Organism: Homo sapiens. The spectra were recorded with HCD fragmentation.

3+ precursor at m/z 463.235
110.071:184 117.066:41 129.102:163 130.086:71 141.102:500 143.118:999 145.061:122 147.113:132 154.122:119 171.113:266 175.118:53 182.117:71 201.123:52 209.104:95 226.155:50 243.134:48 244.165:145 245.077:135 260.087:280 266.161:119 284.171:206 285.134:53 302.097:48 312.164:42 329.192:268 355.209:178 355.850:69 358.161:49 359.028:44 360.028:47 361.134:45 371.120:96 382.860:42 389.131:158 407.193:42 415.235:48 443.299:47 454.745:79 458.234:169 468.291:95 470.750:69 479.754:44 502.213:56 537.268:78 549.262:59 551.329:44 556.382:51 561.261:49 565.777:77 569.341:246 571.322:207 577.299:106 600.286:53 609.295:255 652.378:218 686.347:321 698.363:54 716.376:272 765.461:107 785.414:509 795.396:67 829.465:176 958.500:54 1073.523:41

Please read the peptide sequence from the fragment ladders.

From precursor m/z 463.235 and charge 3+, the neutral mass comes to 1386.683 Da.

y fragments, read from the C-terminus, starting with one water and one proton (19.018):
y1 147.113: +128.095 = K
y2 284.171: +137.058 = H
y3 355.209: +71.038 = A
y4 468.291: +113.082 = L/I
y5 569.341: +101.050 = T
y6 716.376: +147.035 = M(+15.99)
y7 829.465: +113.089 = L/I
y8 958.500: +129.035 = E
y9 1073.523: +115.023 = D
MH+ - last y ion: 314.17 = possibly K + W (order not shown)

That gives {314.17}DELM[Oxidation]TLAHK; these steps do not settle the rest. L stands for leucine or isoleucine, which have the same mass.

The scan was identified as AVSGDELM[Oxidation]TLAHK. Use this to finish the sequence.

314.17 Da is AVSG, whose residues add up to 314.159.
Whole peptide: calculated 1386.681 Da, measured 1386.683.

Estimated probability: 0.99
Fragment ions: {"a2": 143.118, "SGD internal": 260.087, "y6": 716.376, "b2": 171.113, "y11(2+)": 609.295, "y5": 569.341, "y6-64": 652.378, "y2": 284.171, "imm(H)": 110.071, "y3": 355.209, "y7": 829.465, "y1-18": 129.102, "SGDE internal": 389.131, "DE internal": 245.077, "y1": 147.113, "SG internal": 145.061, "y2-18": 266.161, "y7-64": 765.461, "y11-64(2+)": 577.299, "y4": 468.291, "AH internal": 209.104, "y9(2+)": 537.268, "y10(2+)": 565.777, "y1-17": 130.086, "y8-18(2+)": 470.750, "y8": 958.500, "y6-18": 698.363, "y11-18(2+)": 600.286, "DEL internal": 358.161, "EL internal": 243.134, "GDE internal": 302.097, "y7(2+)": 415.235, "y8(2+)": 479.754, "y5-18": 551.329, "y9": 1073.523, "SG-28 internal": 117.066}